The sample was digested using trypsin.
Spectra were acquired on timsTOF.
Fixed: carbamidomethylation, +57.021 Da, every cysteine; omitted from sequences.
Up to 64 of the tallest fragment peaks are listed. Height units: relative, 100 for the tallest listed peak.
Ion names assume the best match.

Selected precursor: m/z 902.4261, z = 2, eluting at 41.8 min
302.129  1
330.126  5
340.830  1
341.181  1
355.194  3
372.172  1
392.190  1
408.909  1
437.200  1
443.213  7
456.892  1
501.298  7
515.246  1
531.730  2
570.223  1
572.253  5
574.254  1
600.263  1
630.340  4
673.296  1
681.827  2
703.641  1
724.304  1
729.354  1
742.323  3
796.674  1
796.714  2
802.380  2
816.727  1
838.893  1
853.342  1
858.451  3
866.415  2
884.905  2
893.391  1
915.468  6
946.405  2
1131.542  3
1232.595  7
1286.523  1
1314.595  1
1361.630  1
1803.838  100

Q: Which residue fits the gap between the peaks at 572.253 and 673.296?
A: The residue matching the gap of 101.043 is threonine (T), residue mass 101.048.

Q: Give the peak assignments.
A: 501.30 = y4, 630.34 = y5 +E, 858.45 = y7 +LD, 915.47 = y8 +G, 1131.54 = y10 +SE, 1232.60 = y11 +T, 1361.63 = y12 +E, 802.38 = y14²⁺ +EL, 330.13 = b3 +(ac)-SAE, 443.21 = b4 +L, 572.25 = b5 +E, 673.30 = b6 +T, 729.35 = y13-NH3²⁺, 742.32 = b7-H2O, 302.13 = a3, 1803.84 = parent, 355.19 = internal-PEK, 372.17 = internal-ELE

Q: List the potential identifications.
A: (ac)-SAELETSEGLDEPEKK (0.99)

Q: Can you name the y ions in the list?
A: y4, y5, y7, y8, y10, y11, y12 and y14.

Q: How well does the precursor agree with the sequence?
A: m/z calculated: 902.4284. Resulting error: -2.5 ppm.

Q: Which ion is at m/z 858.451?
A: The signal at m/z 858.451 is annotated y7: the last 7 residues (LDEPEKK), charge 1+.

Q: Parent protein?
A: heme oxygenase (biliverdin-producing) (HMOX2, F1MTY9), residues 22 to 37.